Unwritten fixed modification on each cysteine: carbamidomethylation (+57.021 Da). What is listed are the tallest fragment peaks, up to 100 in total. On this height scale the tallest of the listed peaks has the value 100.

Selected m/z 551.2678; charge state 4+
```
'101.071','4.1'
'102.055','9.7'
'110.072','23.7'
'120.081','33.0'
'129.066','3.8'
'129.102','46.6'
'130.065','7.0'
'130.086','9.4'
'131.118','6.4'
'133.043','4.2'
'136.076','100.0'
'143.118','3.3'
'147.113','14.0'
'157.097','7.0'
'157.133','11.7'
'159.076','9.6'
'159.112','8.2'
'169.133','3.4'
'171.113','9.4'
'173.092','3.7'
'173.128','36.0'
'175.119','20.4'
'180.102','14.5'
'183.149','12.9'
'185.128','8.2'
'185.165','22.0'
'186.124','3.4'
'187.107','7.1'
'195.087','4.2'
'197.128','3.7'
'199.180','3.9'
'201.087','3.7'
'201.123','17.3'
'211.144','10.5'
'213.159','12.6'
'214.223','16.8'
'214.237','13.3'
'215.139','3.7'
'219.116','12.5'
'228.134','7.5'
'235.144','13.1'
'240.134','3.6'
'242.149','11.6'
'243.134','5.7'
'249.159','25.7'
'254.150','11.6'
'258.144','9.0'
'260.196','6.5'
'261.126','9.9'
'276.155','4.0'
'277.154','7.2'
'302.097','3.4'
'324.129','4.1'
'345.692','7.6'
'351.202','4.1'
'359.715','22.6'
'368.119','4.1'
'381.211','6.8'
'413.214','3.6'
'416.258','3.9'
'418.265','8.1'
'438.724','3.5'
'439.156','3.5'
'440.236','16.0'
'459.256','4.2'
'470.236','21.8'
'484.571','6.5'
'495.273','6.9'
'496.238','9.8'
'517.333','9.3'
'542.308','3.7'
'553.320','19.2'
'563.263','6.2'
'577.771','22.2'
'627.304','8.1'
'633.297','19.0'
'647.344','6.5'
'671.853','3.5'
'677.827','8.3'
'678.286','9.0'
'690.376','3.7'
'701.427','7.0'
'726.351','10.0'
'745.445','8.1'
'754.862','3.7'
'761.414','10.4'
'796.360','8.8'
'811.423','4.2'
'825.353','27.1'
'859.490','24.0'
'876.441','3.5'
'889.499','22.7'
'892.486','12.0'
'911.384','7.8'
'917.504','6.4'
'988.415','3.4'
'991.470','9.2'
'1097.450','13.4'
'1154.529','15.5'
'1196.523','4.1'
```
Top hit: ASIYVCGPTVYDDAHLGHAR (prob. 99%)
PTMs: only the fixed ones
Calculated monoisotopic mass: 2201.0324 Da
Precursor mass error: +4.4 ppm
Backbone bonds with an ion: 13 of 19
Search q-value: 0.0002
Precursor neutral mass: 2201.042 Da
Residues whose order the peaks leave open: A1-S2, I3-C6, G17-A19
Fragment matches:
136.076,imm. Y
110.072,imm. H
577.771,y10 2+
175.119,y1
553.320,y5
440.236,y4
1154.529,y10
254.150,b3-H2O
761.414,y7
726.351,y13 2+
496.238,y9 2+
159.076,b2
991.470,y9
677.827,y12 2+
627.304,y11 2+
345.692,y6 2+
381.211,y7 2+
484.571,y13 3+
133.043,imm. C(cam)
324.129,internal-DAH
690.376,y6
754.862,y14 2+
439.156,internal-DDAH
438.724,y8 2+
876.441,y8
302.097,internal-DDA

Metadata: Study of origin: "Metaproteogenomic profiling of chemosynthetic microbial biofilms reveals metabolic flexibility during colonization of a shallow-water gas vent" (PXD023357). Sample conditions: organism: microbial mat metagenome (Epsilon- and Gammaproteobacteria); material: filamentous microbial biofilm; setting: shallow-water marine gas vent, about 3 m depth; extract: total protein, Laemmli buffer and urea, in-gel trypsin digest; method: label-free nanoLC-MS/MS, C18, Q Exactive HF, data-dependent acquisition. Cleaved with trypsin.